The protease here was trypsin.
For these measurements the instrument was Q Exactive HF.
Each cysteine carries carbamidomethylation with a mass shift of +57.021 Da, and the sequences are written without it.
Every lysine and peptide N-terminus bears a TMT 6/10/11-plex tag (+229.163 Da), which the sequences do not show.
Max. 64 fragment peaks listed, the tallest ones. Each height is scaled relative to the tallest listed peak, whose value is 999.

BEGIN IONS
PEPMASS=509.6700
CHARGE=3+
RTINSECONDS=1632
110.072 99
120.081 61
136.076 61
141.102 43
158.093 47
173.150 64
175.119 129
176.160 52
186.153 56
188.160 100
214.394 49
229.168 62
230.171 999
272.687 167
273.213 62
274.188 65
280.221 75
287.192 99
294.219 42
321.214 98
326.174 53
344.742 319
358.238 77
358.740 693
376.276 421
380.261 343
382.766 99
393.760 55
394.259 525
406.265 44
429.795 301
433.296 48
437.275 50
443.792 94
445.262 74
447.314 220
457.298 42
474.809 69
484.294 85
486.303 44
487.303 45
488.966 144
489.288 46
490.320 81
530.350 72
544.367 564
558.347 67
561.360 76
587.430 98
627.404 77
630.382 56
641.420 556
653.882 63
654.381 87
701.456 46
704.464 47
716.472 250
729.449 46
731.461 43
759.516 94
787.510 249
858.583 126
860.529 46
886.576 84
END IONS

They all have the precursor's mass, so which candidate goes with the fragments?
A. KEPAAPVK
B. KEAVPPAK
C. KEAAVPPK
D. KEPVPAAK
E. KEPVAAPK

KEAVPPAK (B). Number of matched b and y ions: 6 for A, 15 for B, 8 for C, 7 for D and 8 for E.

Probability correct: 0.99
Explained peaks: y1 at 376.276 | y2 at 447.314 | y3 at 544.367 | y3²⁺ at 272.687 | y4 at 641.420 | y4²⁺ at 321.214 | y6²⁺ at 406.265 | b1 at 587.430 | b1²⁺ at 294.219 | b2 at 716.472 | b2²⁺ at 358.740 | b3 at 787.510 | b3²⁺ at 394.259 | b4 at 886.576 | b4²⁺ at 443.792 | a3 at 759.516 | a4 at 858.583 | cleaved tag at 230.171